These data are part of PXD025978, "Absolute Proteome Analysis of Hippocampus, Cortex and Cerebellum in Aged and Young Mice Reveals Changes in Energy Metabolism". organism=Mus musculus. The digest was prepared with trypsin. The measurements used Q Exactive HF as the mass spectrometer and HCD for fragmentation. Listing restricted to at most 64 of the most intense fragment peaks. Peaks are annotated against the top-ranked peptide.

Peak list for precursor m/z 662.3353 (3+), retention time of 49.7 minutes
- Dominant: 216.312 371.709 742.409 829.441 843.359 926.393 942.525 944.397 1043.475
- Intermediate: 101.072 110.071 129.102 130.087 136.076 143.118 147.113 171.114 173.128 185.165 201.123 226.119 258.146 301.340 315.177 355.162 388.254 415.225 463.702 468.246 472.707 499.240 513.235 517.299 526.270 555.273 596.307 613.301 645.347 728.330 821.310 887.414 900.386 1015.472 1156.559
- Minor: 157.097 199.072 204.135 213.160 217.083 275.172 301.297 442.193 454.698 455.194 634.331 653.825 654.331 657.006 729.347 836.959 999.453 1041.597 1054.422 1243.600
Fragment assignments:
  147.113 y1
  275.172 y2
  388.254 y3
  517.299 y4
  742.409 y6
  371.709 y6^2
  829.441 y7
  415.225 y7^2
  942.525 y8
  1041.597 y9
  315.177 b3
  526.270 b5
  613.301 b6
  728.330 b7
  843.359 b8
  472.707 b9^2
  1043.475 b10
  1156.559 b11
  1243.600 b12
  129.102 y1-H2O
  130.087 y1-NH3
  258.146 y2-NH3
  926.393 b9-H2O
  463.702 b9-H2O^2
  513.235 b10-H2O^2
  173.128 int TV-CO
  185.165 int VL-CO
  199.072 int DT-H2O
  201.123 int TV
  213.160 int VL
  217.083 int DT
  226.119 int PQ
  355.162 int PQE
  442.193 int SPQE
  468.246 int PQEL
  596.307 int PQELQ
  101.072 Imm-Q
Potential peptides: {"RASPNSDDTVLSPQELQK": "almost certain"}
Mods: none
Molecular formula: C82H137N25O32
Precursor error: -1.0 ppm
Cleavages seen: 13 of 17
Source protein: Armadillo repeat-containing X-linked protein 3 (Armcx3, Q8BHS6)
Protein positions: 108-125
Precursor neutral mass: 1983.984 Da